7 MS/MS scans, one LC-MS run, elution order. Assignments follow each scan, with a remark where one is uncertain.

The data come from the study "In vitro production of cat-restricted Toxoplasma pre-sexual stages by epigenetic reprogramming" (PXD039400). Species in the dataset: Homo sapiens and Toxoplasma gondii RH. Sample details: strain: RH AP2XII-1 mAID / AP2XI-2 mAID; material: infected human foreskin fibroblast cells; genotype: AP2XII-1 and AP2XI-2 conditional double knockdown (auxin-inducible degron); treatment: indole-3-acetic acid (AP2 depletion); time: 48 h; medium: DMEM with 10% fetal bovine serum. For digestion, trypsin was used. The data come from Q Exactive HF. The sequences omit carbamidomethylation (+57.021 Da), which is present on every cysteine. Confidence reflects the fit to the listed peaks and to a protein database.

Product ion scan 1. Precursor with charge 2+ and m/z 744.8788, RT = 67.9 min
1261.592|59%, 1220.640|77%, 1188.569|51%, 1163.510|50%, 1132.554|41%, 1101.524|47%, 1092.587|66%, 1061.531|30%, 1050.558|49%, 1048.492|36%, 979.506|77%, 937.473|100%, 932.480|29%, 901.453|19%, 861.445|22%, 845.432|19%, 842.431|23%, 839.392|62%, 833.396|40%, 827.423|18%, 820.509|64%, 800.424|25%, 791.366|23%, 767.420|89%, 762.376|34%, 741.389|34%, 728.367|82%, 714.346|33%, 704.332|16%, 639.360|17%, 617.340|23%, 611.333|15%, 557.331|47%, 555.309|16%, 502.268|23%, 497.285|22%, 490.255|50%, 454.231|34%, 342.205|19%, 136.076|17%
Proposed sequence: HKPYIGAPDLQYS
Probability correct: 0.90
Assignments:
767.420: b7
1220.640: b11
979.506: b9
1092.587: b10
490.255: b9++
454.231: internal-PDLQ
502.268: internal-PYIGA
136.076: imm(Y)
639.360: b5
704.332: y6-H2O
Further peaks fit a co-eluting peptide: LLEAEAVEVGSTNR [z=2] - y7 762.376, y8 861.445, y9 932.480, y10 1061.531, y11 1132.554

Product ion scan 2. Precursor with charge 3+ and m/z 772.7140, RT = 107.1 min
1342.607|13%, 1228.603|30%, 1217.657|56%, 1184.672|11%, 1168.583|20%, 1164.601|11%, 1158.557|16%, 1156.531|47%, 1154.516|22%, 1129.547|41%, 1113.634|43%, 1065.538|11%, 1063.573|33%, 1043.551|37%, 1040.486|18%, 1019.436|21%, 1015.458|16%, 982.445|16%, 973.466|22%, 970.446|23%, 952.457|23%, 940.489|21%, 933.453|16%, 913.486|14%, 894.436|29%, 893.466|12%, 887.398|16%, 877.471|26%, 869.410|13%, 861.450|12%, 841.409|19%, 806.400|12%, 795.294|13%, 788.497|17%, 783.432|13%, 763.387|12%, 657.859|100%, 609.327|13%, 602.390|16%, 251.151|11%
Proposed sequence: MCEQLNKDYASSTSVTAVLAK
Probability correct: 0.60
Alternative assignments: other, probability 0.40
Assignments:
1019.436: b8
788.497: y8
602.390: y6
1158.557: p++

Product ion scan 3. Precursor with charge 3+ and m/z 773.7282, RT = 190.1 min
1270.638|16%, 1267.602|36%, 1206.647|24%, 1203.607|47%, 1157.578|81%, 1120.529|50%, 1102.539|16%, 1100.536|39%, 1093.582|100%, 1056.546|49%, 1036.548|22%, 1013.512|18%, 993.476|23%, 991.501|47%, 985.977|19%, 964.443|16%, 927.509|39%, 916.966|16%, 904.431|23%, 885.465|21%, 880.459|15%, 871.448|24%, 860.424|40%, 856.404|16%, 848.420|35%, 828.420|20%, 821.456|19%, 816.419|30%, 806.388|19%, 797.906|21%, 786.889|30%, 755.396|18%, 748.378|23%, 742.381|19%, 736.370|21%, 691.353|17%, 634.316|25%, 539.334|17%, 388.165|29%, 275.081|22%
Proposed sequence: NCIVIFTSNLGSQHILEM[Oxidation]AR
Probability correct: 0.99
Assignments:
1157.578: y10
860.424: y15++
1100.536: y9
848.420: b7
786.889: y14++
388.165: b3
1206.647: y11-CH4SO
1036.548: y9-CH4SO
275.081: b2
885.465: y7
736.370: y13++
828.420: y15-CH4SO++
821.456: y7-CH4SO
1013.512: y8
916.966: y16++
1270.638: y11
Further peaks fit a co-eluting peptide: TDMFQTVDLFEGKDM[Oxidation]AAVQR [z=3] - y6 691.353, y9 991.501, y10 1120.529, y11 1267.602

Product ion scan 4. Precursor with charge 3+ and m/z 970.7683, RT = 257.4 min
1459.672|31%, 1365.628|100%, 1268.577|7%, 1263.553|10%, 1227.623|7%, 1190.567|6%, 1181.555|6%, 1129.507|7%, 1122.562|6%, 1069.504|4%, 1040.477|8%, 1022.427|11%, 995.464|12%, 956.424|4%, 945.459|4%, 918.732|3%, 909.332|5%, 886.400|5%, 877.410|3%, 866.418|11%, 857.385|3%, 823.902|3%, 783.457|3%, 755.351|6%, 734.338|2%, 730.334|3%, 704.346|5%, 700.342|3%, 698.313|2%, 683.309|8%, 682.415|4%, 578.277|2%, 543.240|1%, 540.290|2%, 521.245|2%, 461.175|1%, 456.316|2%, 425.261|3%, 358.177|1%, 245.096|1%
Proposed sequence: SDTPM[Oxidation]LYAYMNELPSWEYYDLHR
Probability correct: 0.60
Alternative assignments: SDTPMLYAYM[Oxidation]NELPSWEYYDLHR, probability 0.30
The peaks do not settle the modification site.
Assignments, taking the likeliest candidate:
1365.628: y10
995.464: y7
866.418: y6
683.309: y10++
1268.577: y9
755.351: internal-PM[Oxidation]LYAY
1181.555: y8
425.261: y3
540.290: y4
521.245: internal-PM[Oxidation]LY
461.175: internal-DTPM[Oxidation]
245.096: internal-PM[Oxidation]

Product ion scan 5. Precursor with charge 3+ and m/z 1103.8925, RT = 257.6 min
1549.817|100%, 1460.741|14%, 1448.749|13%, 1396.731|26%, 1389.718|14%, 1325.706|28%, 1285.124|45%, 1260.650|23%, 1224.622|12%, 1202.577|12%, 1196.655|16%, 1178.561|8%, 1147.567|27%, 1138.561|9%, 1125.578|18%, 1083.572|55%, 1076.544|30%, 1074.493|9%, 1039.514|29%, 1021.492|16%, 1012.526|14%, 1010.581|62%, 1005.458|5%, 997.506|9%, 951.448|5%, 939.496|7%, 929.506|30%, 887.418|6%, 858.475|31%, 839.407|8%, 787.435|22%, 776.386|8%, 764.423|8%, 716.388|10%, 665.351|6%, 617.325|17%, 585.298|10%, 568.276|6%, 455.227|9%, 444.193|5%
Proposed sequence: ASQLANPTGAQPLVVCGGGAAELAM[Oxidation]AAAVEELAR
Probability correct: 0.90
Assignments:
1083.572: y11-CH4SO
858.475: y8
1076.544: y10
929.506: y9
1039.514: b11
1325.706: y13-CH4SO
1147.567: y11
1260.650: y12
787.435: y7
617.325: y5
1196.655: y12-CH4SO
1021.492: b11-H2O
1460.741: y14
1389.718: y13
585.298: b6
716.388: y6
455.227: internal-PTGAQ
568.276: b6-NH3

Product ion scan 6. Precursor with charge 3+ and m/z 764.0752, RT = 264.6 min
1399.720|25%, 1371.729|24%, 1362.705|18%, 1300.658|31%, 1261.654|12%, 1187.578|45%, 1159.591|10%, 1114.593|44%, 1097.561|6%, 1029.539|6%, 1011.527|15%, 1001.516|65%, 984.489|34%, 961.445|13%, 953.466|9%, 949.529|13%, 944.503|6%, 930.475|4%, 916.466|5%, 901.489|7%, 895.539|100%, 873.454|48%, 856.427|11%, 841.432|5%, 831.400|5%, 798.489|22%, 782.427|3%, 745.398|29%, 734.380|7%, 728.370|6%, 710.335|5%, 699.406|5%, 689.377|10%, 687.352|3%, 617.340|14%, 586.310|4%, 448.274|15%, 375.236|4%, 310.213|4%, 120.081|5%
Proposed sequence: ITLLEETQTFLQQQNQSLR
Probability correct: 0.99
Assignments:
1001.516: y8
873.454: y7
1114.593: y9
984.489: y8-NH3
745.398: y6
1399.720: b12-H2O
1362.705: y11
1011.527: b9-H2O
617.340: y5
1261.654: y10
856.427: y7-NH3
1159.591: b10-NH3
1029.539: b9
1097.561: y9-NH3
728.370: y6-NH3
699.406: b6
120.081: imm(F)
916.466: y15-H2O++
375.236: y3
310.213: b3-H2O
782.427: b7-H2O

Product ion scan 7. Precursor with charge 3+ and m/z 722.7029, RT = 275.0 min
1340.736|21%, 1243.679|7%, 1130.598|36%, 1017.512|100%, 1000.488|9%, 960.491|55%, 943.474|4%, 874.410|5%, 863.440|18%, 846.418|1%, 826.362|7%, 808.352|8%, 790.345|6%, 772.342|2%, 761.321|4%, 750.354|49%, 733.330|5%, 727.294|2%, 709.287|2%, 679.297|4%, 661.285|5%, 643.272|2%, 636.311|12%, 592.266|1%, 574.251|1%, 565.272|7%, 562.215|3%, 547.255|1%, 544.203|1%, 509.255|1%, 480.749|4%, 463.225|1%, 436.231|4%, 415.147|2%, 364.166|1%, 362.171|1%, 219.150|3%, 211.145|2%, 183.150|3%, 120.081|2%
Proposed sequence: FVDTESFPLLGPINAENFR
Probability correct: 0.99
Assignments:
1017.512: y9
960.491: y8
750.354: y6
1130.598: y10
1340.736: y12
863.440: y7
636.311: y5
1000.488: y9-NH3
808.352: b7-H2O
1243.679: y11
826.362: b7
565.272: y4
661.285: b6-H2O
733.330: y6-NH3
480.749: y8++
436.231: y3
679.297: b6
943.474: y8-NH3
183.150: internal-PL-CO
219.150: a2
211.145: internal-PL
120.081: imm(F)
592.266: b5
846.418: y7-NH3
362.171: b3
509.255: y9++
574.251: b5-H2O